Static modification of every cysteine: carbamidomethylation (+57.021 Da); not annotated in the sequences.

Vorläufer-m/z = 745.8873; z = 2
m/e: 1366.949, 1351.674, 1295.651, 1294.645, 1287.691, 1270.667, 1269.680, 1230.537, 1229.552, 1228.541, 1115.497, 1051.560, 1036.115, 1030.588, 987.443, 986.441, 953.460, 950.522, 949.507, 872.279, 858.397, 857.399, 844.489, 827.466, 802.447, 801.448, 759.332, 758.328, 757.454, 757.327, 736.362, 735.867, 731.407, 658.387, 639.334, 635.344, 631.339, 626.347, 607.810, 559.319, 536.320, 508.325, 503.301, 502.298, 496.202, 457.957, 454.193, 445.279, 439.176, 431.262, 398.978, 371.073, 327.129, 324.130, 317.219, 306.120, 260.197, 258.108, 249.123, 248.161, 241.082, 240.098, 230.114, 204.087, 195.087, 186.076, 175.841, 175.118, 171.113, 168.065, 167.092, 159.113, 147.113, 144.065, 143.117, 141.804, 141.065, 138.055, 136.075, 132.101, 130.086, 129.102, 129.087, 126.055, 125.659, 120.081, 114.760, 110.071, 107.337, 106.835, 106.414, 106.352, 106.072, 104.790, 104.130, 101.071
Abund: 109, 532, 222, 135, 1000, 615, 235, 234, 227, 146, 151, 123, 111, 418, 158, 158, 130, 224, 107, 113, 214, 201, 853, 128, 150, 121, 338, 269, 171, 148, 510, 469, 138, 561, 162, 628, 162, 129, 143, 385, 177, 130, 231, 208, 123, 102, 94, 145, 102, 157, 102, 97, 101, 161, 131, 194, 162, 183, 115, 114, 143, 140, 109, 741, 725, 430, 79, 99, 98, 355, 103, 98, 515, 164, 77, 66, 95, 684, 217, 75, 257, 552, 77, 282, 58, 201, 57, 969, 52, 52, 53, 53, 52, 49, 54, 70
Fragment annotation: y_1 (147.11); y_2 (260.20); y_3 (317.22); y_5 (445.28); y_6 (559.32); y_7 (658.39); y_8 (757.45); y_9 (844.49); y_11 (1030.59); b_2 (258.11); y_1-H2O (129.10); y_1-NH3 (130.09); y_9-NH3 (827.47); b_2-H2O (240.10); b_2-NH3 (241.08); b_3-H2O (327.13); b_10-H2O (953.46); a_1 (101.07); a_2 (230.11); HexNAc fragment (138.06); HexNAc fragment (144.07); HexNAc-2H2O (168.07); HexNAc-H2O (186.08); HexNAc (204.09); Y0 (1287.69)
Proposed sequence: QESVSVVNGAGLK with O-linked sugar of composition HexNAc1 (+203.079 Da) (unlocalised), probability 90%

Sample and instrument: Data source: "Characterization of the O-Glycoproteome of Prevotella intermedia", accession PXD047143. Taxonomy: Prevotella intermedia ATCC 25611 = DSM 20706. Sample conditions: strain: ATCC 25611. Cleaved with trypsin. Instrument of acquisition: Orbitrap Fusion Lumos.